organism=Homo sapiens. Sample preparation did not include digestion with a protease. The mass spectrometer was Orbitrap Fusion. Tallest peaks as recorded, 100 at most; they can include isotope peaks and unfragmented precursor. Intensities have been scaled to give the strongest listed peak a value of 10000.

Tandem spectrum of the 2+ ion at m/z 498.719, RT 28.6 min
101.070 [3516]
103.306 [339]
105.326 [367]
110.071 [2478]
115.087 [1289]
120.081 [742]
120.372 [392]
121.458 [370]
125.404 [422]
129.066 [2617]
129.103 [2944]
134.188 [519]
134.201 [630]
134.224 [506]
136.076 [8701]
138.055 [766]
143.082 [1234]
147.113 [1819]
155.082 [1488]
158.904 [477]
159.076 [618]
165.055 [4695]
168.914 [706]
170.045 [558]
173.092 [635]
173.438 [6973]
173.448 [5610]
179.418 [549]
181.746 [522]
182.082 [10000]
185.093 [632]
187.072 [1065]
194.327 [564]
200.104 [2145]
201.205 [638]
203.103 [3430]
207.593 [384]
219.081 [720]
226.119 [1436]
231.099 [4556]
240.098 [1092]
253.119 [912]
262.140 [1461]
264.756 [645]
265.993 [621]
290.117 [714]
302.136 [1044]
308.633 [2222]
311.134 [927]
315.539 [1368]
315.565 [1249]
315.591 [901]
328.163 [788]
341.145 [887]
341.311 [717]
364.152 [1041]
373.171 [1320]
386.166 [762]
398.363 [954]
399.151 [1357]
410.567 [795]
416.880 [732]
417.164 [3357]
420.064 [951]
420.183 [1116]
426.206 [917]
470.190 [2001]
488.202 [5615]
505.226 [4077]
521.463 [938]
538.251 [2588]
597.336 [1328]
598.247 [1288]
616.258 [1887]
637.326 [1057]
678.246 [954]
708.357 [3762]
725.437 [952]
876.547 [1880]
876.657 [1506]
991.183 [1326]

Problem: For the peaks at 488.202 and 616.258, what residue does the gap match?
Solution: The residue matching the gap of 128.056 is glutamine (Q), residue mass 128.059.

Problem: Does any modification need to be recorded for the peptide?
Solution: Modifications to report: none.

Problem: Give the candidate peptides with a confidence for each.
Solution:
1. TEADAQQAY - firm

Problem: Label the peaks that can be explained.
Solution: 182.08 is y1 +Y, 253.12 is y2 +A, 231.10 is b2 +TE, 302.14 is b3 +A, 417.16 is b4 +D, 488.20 is b5 +A, 616.26 is b6 +Q, 364.15 is y3-NH3, 399.15 is b4-H2O, 470.19 is b5-H2O, 598.25 is b6-H2O, 203.10 is a2, 328.16 is int AQQ, 386.17 is int ADAQ, 101.07 is immonium Q, 136.08 is immonium Y
Looks chimeric with: AAM(ox)AVFEDK/2 at m/z 499.24, with 143.08 is b2, 147.11 is y1, 262.14 is y2, 290.12 is b3, 538.25 is y4, 637.33 is y5, 708.36 is y6